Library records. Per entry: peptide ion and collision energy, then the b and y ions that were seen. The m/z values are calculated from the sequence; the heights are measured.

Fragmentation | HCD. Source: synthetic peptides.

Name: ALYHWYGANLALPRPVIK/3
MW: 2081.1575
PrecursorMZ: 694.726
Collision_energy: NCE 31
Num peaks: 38
147.113 260 y1
185.128 80 b2
260.197 90 y2
348.192 10 b3
355.240 130 y6++
411.782 50 y7++
446.211 10 b7++
447.300 40 y8++
456.318 50 y4
485.251 210 b4
503.842 40 y9++
538.751 210 b9++
560.864 40 y10++
595.293 110 b10++
596.382 10 y11++
624.893 60 y12++
630.812 20 b11++
671.330 190 b5
706.425 170 y13++
709.472 999 y6
799.464 180 y14++
813.931 10 b14++
822.556 310 y7
834.393 110 b6
867.994 150 y15++
891.415 80 b7
893.593 450 y8
911.991 110 b16++
949.525 50 y16++
962.452 150 b8
968.533 90 b17++
1006.677 60 y9
1076.495 390 b9
1120.720 40 y10
1189.579 80 b10
1248.779 40 y12
1260.616 100 b11
1373.700 10 b12

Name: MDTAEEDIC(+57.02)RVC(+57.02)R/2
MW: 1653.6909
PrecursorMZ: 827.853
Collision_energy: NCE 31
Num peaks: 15
175.119 120 y1
247.075 50 b2
335.150 20 y2
348.122 50 b3
432.221 360 y6++
434.218 20 y3
489.734 80 y7++
554.255 140 y8++
618.777 30 y9++
704.819 999 y11++
762.333 40 y12++
792.272 30 b7
863.434 70 y6
1221.487 30 b10
1480.587 30 b12

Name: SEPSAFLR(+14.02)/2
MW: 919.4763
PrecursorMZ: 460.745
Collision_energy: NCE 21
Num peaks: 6
217.082 140 b2
352.708 999 y6++
449.287 10 y3
520.324 20 y4
607.356 30 y5
704.409 280 y6

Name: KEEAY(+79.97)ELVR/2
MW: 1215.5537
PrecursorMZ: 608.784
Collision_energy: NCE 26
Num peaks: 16
175.119 393 y1
258.145 232 b2
274.187 121 y2
387.187 202 b3
387.271 151 y3
415.694 61 y6++
458.225 71 b4
516.314 111 y4
544.737 50 y8++
701.254 20 b5
759.344 252 y5
830.381 555 y6
943.381 161 b7
959.423 615 y7
1042.449 182 b8
1088.466 999 y8

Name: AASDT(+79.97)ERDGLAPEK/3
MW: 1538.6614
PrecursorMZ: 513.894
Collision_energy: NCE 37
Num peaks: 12
143.081 430 b2
147.113 629 y1
187.108 40 y3++
230.114 60 b3
276.155 140 y2
373.208 999 y3
443.243 70 y8++
444.245 170 y4
507.764 160 y9++
614.351 120 y6
699.301 130 y12++
729.378 50 y7